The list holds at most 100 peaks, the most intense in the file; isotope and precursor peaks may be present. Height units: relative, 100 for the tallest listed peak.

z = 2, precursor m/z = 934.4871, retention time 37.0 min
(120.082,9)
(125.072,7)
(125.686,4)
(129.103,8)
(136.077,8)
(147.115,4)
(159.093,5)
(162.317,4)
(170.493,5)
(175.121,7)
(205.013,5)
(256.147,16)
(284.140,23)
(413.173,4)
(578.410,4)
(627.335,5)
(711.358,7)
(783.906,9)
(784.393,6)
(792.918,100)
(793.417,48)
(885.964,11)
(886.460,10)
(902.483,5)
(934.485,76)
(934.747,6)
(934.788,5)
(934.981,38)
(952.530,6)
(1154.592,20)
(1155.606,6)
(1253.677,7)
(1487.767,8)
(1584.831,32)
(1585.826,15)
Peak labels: 120.082 = imm. F; 159.093 = imm. W; 175.121 = y(1); 256.147 = a(2); 284.140 = b(2); 627.335 = y(11)(2+); 711.358 = y(6); 783.906 = y(14)-H2O(2+); 784.393 = y(14)-NH3(2+); 792.918 = y(14)(2+); 793.417 = y(14)(2+) iso1; 885.964 = y(15)(2+); 886.460 = y(15)(2+) iso1; 934.485 = precursor(2+); 934.981 = precursor(2+) iso1; 952.530 = y(8); 1154.592 = y(10); 1253.677 = y(11); 1487.767 = y(13); 1584.831 = y(14); 1585.826 = y(14) iso1
Ranked matches:
#1 PWPSFVSDIKQEAAHR, 0.99
Modified residues: none; Calculated monoisotopic mass: 1866.9377 Da; Precursor mass error: +11.8 ppm; Explained intensity: 86%; Cleavages seen: 8 of 15; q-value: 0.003; From protein: Dissimilatory-type sulfite reductase subunit alpha (dsrA, A0A4P6I528); Protein positions: 16-31; Observed mass: 1866.960 Da; Order not fixed by the main ion series: S4-F5, S7-D8, I9-K10, Q11-H15

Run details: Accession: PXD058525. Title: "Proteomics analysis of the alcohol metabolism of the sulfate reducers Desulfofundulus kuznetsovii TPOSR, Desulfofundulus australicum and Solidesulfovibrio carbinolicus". The sample: material: cells; genotype: wild type; treatment: electron donor: ethanol; dose: 20 mM; medium: sulfate basal medium with cobalt and vitamin B12; time: mid-exponential phase. The proteins had been digested by trypsin. Instrument and fragmentation method: Orbitrap Exploris 480, HCD.